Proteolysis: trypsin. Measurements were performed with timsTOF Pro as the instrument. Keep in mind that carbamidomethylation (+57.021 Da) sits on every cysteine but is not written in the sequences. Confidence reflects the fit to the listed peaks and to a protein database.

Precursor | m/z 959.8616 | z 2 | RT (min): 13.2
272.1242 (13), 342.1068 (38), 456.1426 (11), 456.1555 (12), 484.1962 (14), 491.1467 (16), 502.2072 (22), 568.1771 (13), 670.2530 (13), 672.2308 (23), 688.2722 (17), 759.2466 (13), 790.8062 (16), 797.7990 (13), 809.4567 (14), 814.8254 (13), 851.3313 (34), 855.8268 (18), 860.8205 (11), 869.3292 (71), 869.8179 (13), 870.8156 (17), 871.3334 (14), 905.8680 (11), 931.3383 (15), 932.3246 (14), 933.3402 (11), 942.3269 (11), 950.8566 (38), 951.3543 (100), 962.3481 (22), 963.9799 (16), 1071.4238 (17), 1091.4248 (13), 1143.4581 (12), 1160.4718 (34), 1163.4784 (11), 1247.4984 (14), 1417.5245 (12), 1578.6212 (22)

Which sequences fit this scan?
VGDTEGEYHTASSENCY (99%)

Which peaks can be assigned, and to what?
272.1242	b3
342.1068	y2
456.1555	y3
484.1962	b5-H2O
502.2072	b5
568.1771	y4-NH3
670.2530	b7-H2O
672.2308	y5
688.2722	b7
759.2466	y6
851.3313	b8
860.8205	b16-NH3++
869.3292	b16++
931.3383	y8
950.8566	parent-H2O++
951.3543	parent-NH3++
1071.4238	b10-H2O
1160.4718	b11
1247.4984	b12
1417.5245	y12

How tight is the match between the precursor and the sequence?
Theory gives m/z 959.8734; the error is then -12.3 ppm.